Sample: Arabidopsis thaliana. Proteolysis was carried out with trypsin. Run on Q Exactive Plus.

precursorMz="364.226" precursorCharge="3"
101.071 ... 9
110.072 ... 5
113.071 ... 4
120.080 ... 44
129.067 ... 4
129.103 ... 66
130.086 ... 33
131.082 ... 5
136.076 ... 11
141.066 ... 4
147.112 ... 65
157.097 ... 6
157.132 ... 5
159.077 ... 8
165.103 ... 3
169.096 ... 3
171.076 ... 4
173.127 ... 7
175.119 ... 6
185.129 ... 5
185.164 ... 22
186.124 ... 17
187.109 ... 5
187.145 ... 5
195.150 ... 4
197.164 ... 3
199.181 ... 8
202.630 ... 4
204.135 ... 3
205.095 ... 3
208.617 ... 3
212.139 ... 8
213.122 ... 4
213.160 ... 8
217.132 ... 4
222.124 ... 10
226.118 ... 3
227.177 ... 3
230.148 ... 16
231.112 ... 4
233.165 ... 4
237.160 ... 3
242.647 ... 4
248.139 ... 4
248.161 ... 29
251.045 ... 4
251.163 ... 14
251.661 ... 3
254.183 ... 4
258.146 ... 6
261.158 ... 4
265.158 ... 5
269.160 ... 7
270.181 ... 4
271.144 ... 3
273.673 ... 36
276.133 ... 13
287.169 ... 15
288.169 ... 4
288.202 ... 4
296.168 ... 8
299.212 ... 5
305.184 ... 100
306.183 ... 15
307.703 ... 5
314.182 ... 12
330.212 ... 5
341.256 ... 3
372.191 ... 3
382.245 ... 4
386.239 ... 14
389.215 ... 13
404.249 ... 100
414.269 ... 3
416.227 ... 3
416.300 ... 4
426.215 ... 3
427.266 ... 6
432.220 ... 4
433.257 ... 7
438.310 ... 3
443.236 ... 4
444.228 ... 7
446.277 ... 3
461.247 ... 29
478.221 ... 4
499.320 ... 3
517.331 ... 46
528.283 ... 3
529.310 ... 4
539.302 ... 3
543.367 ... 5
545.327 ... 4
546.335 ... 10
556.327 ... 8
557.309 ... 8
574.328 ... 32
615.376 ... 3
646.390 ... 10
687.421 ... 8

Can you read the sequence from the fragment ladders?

The precursor appears at m/z 364.226 with charge 3+; its neutral mass is 1089.656 Da.

Beginning at water plus a proton (19.018), read the y ions from the C-terminus:
y1 147.112: +128.094 = K
y2 248.161: +101.049 = T
y3 305.184: +57.023 = G
y4 404.249: +99.065 = V
y5 517.331: +113.082 = L/I
Step from the last y ion to MH+: 573.33 = residues not identified by this step

b ladder, starting at 1.007 for a proton, read from the N-terminus:
b2 186.124: +185.117 = a gap consistent with G + K
b3 314.182: +128.058 = Q
b4 461.247: +147.065 = F
b5 574.328: +113.081 = L/I
b6 687.421: +113.093 = L/I

Reading, N- to C-terminus: {185.117}QFLLVGTK (unresolved stretches are given as masses). Mass does not tell L from I, so L stands for either.

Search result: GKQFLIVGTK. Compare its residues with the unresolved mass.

185.117: GK, 185.116 by calculation
Its calculated mass is 1089.655 Da, and the precursor gives 1089.656.

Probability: 99%
Fragment annotation: imm Q at 101.071; imm F at 120.080; y1-H2O at 129.103; y1-NH3 at 130.086; int GT-CO at 131.082; int GT-H2O at 141.066; y1 at 147.112; int VG at 157.097; int GT at 159.077; b2-NH3 at 169.096; int IV-CO at 185.164; b2 at 186.124; int LI-CO at 199.181; y4^2+ at 202.630; int IV at 213.160; b4-H2O^2+ at 222.124; int LI at 227.177; y2-H2O at 230.148; int FL-CO at 233.165; int QF-CO at 248.139; y2 at 248.161; int VGT at 258.146; int FL at 261.158; int IVG at 270.181; int QF at 276.133; y3-H2O at 287.169; b3-H2O at 296.168; y3 at 305.184; b3 at 314.182; y4-H2O at 386.239; int QFL at 389.215; y4 at 404.249; a4 at 433.257; b4-H2O at 443.236; b4-NH3 at 444.228; b4 at 461.247; y5-H2O at 499.320; y5 at 517.331; a5 at 546.335; b5-H2O at 556.327; b5-NH3 at 557.309; b5 at 574.328; b6 at 687.421